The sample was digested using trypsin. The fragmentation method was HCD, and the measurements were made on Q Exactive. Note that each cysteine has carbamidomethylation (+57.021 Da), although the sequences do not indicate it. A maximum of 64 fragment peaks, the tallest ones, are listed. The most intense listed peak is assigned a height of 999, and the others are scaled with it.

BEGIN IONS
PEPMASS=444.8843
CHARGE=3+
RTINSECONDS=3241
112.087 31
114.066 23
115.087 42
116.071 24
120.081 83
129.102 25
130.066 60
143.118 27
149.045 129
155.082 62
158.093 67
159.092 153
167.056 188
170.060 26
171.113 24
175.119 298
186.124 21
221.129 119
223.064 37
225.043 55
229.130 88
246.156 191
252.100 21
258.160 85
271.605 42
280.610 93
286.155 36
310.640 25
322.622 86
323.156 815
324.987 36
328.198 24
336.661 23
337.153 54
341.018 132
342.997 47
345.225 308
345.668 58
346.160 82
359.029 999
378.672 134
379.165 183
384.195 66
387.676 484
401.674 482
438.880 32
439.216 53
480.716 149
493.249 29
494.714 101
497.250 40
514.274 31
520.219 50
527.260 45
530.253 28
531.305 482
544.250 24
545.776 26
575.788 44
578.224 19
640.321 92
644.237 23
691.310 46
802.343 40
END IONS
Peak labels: 175.119 = y1 +R | 345.225 = y3 +LG | 531.305 = y4 +W | 802.343 = b7 | 158.093 = y1-NH3 | 328.198 = y3-NH3 | 514.274 = y4-NH3 | 544.250 = y9-NH3++ | 438.880 = p-H2O+++ | 439.216 = p-NH3+++ | 112.087 = Imm-R-NH3 | 159.092 = Imm-W
Suggested sequence: IDLDCANWLGR
Confidence: fairly high, 90%
Formula: C57H89N17O18S
Bond coverage: 3 of 10
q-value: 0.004
Measured neutral mass: 1331.631 Da